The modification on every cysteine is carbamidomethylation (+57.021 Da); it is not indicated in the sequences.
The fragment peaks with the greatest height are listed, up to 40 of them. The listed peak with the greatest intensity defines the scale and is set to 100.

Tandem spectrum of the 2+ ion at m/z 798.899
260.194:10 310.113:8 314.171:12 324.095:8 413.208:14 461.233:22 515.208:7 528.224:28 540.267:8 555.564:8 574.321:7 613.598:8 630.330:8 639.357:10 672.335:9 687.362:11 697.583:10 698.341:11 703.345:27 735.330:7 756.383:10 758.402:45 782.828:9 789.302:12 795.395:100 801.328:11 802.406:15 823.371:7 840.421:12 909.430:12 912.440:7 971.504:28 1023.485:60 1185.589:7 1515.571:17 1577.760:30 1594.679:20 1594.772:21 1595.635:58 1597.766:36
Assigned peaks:
* 698.34 = y6
* 795.40 = y7 +P
* 909.43 = y8 +N
* 1023.49 = y9 +N
* 314.17 = b3 +AIE
* 461.23 = b4 +F
* 574.32 = b5 +L
* 802.41 = b7 +NN
Candidate peptides:
  AIEFLNNPPEEAPR - fairly confident, 90%
Formula: C71H109N19O23 | Calculated monoisotopic mass: 1595.7944 Da | Explained intensity: 32% | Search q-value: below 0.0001 | Protein's organism: Bos taurus

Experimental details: In terms of species, the sample is from Bos taurus. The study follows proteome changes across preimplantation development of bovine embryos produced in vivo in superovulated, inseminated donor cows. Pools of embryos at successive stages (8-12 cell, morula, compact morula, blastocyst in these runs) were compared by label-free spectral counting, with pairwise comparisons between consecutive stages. The proteins had been digested by trypsin. Instrument | timsTOF Pro.